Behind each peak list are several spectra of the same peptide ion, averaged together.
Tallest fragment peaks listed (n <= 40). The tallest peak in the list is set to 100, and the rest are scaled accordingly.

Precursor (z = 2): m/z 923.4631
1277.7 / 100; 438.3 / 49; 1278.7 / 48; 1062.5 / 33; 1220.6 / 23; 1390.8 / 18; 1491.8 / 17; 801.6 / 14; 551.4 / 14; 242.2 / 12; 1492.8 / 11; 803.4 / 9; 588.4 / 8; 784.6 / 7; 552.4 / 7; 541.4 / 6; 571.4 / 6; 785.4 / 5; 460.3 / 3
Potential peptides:
* IIQTIGSAIESQDNNDK (90%)
Modifications: none; Chemical formula: C76H128N22O31; Intensity explained: 93%; Backbone bonds with an ion: 5 of 16
Marked peaks:
y9 1062.5
y11 1220.6
y12 1277.7
y13 1390.8
y14 1491.8
b8 784.6
y5-NH3 588.4
y7-NH3 803.4
y15-H2O++ 801.6
b4-H2O 438.3
b5-H2O 551.4
a5 541.4
b8 M+1 785.4
y12 M+1 1278.7
y14 M+1 1492.8

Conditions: Source species: Zea mays. The fragmentation method was HCD. Fragment tolerance: 0.5 m/z.